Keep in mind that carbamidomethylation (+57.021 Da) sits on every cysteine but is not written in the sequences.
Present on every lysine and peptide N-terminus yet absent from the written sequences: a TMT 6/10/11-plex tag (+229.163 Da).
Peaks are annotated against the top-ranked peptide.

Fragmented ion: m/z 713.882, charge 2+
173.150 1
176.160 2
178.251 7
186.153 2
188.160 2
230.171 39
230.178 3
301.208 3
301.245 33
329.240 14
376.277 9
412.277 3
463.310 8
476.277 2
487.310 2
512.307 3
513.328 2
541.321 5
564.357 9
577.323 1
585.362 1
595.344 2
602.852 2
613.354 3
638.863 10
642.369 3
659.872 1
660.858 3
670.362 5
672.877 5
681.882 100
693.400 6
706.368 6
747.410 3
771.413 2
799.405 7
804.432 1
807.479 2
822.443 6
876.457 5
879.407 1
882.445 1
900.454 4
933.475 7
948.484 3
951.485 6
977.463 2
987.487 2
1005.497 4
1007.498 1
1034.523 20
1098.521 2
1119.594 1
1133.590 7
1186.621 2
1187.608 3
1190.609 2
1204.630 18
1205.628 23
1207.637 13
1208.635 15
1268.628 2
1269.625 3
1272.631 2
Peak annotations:
* 376.277 = y1 +K
* 463.310 = y2 +S
* 564.357 = y3 +T
* 693.400 = y4 +E
* 822.443 = y5 +E
* 951.485 = y6 +Q(+0.98)
* 1098.521 = y7 +M(+15.99)
* 329.240 = b1 +V
* 476.277 = b2 +M(+15.99)
* 804.432 = y5-H2O
* 933.475 = y6-H2O
* 1034.523 = y7-CH4SO
* 412.277 = b2-CH4SO
* 541.321 = b3-CH4SO
* 670.362 = b4-CH4SO
* 799.405 = b5-CH4SO
* 900.454 = b6-CH4SO
* 987.487 = b7-CH4SO
* 301.245 = a1
* 577.323 = a3
* 681.882 = precursor-CH4SO++
* 230.171 = cleaved tag
Best candidate: VM(+15.99)Q(+0.98)EETSK (0.99)
Modified residues: oxidation on M2 and deamidation on Q3 | Elemental formula: C54[13C]8H105N11[15N]2O22S | Calculated mass: 1425.7427 Da | Cleavages seen: 7 of 7 | Source protein: UspA domain protein (Dhaf_0870, B8FX47) | Residues: 57-64 | Precursor neutral mass: 1425.749 Da | Order not shown by the fragments: none

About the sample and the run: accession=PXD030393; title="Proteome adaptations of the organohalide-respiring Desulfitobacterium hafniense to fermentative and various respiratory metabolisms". This sample is of Desulfitobacterium hafniense DCB-2 origin. Sample conditions: strain: DCB-2; material: cells; extract: OFF-Gel peptide fraction; fraction: 01. For digestion, trypsin was used. Measured on Orbitrap Fusion Lumos (HCD).